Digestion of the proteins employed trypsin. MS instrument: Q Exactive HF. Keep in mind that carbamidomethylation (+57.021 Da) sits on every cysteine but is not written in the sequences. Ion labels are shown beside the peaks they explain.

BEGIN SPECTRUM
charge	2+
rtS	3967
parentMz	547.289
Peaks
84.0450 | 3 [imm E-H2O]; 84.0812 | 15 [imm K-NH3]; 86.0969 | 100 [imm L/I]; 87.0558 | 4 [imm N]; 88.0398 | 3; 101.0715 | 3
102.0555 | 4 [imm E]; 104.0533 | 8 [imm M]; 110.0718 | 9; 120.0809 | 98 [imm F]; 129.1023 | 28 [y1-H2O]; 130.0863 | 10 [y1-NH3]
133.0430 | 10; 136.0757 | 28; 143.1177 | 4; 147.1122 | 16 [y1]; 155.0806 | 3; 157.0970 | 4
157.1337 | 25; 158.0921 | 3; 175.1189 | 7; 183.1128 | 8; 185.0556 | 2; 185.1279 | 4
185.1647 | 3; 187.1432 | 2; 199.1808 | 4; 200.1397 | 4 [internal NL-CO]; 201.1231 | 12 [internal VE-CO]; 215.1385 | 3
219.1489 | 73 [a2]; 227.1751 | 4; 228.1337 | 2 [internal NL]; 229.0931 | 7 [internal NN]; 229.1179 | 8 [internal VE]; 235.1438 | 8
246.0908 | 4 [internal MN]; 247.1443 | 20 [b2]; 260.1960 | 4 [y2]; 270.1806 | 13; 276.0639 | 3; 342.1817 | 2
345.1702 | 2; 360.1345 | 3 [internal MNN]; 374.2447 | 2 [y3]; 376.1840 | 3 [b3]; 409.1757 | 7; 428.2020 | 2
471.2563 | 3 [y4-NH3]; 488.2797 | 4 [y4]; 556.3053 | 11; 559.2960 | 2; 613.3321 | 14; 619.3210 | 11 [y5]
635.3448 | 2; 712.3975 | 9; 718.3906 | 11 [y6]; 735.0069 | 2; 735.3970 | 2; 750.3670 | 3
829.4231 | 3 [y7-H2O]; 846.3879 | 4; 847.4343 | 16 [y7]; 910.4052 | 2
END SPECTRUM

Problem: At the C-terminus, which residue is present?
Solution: K, lysine.

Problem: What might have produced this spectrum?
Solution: FVEVMNNLK [99%]